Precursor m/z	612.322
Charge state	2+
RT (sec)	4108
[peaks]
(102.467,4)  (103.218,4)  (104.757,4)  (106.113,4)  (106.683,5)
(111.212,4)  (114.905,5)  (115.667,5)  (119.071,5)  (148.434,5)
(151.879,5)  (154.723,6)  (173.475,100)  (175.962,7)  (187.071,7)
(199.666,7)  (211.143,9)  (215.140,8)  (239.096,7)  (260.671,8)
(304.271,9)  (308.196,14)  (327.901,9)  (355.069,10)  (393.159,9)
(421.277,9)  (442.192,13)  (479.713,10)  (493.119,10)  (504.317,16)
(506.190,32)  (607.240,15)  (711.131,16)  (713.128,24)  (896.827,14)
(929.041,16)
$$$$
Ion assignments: {"y5": 506.190, "y6 +T": 607.240, "b2 +LP": 211.143, "b3 +P": 308.196, "b4 +L": 421.277, "y2-H2O": 187.071, "y5-CH4SO": 442.192}
Candidate peptides:
- LPPLPVTPGM[Oxidation]EG, 90%
PTMs: oxidation on M10; Calculated monoisotopic mass: 1222.6268 Da; Share of listed intensity explained: 23%; Backbone bonds with an ion: 5 of 11; Source protein: Synaptic vesicle membrane protein VAT-1 homolog (VAT1, Q99536); Protein positions: 103-114; Taxon: Homo sapiens; Stretches of unproven order: L1-P2, P5-V6, P8-G12

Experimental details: Origin (species): Homo sapiens. Sample conditions: material: B lymphoblastoid cells (EBV-transformed), HLA-DQ8 immunopurified peptides; extract: anti-HLA-DQ immunoaffinity, acid elution. The workflow contained no protease digestion step. What were the spectra measured on? Orbitrap Fusion.